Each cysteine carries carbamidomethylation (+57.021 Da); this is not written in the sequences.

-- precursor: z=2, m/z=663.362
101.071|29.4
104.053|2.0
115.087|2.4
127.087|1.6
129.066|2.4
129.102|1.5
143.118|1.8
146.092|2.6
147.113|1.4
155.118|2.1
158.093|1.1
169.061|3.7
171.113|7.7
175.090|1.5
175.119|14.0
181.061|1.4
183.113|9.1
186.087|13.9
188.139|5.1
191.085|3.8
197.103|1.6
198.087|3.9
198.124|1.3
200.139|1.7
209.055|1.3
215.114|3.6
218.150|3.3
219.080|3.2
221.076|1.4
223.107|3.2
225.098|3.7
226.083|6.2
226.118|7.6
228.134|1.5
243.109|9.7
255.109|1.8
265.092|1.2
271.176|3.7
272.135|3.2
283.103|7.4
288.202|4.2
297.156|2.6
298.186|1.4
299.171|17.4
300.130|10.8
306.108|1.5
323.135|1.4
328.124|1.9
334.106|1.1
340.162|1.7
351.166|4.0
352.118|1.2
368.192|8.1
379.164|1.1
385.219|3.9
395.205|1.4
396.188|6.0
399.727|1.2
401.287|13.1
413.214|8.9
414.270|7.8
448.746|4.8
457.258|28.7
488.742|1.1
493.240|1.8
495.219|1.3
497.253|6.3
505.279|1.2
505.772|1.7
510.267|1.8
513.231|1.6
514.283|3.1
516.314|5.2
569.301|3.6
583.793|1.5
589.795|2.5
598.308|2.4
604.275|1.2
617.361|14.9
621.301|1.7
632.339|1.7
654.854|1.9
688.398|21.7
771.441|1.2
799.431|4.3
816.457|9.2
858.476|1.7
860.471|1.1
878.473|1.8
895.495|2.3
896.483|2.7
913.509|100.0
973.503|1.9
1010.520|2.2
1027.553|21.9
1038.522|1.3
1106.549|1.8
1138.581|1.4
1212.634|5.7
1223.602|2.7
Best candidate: IGQNPQATDLIR, 0.99
Protein match: Soluble lytic murein transglycosylase SdpA (sdpA, A0A0H3C7P1); Position in protein: 166-177; Species: Caulobacter vibrioides; Neutral mass: 1324.709 Da; Order taken from the database: none
Peak assignments: 101.07 is imm(Q), 143.12 is a2, 158.09 is y1-NH3, 171.11 is b2, 175.12 is y1, 186.09 is int GQ, 198.12 is int PQ-CO, 215.11 is int QN-CO, 226.12 is int PQ, 243.11 is int QN, 271.18 is a3, 288.20 is y2, 297.16 is int PQA, 299.17 is b3, 300.13 is int GQN, 340.16 is int QNP, 385.22 is a4, 395.21 is b4-H2O, 396.19 is b4-NH3, 399.73 is y7-H2O^2, 401.29 is y3, 413.21 is b4, 448.75 is y8-NH3^2, 457.26 is y8^2, 493.24 is b5-NH3, 505.28 is y9-H2O^2, 505.77 is y9-NH3^2, 510.27 is b5, 513.23 is int PQATD, 514.28 is y9^2, 516.31 is y4, 569.30 is y10-H2O^2, 598.31 is y11-NH3^2, 617.36 is y5, 621.30 is b6-NH3, 654.85 is prec-NH3^2, 688.40 is y6, 799.43 is y7-NH3, 816.46 is y7, 895.50 is y8-H2O, 896.48 is y8-NH3, 913.51 is y8, 1010.52 is y9-NH3, 1027.55 is y9, 1038.52 is b10, 1138.58 is y10-NH3, 1212.63 is y11

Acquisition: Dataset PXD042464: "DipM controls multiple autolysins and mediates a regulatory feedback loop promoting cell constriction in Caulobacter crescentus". The sample material stems from Caulobacter vibrioides. The peptides result from digestion with trypsin. Spectra were recorded on Q Exactive Plus using HCD fragmentation.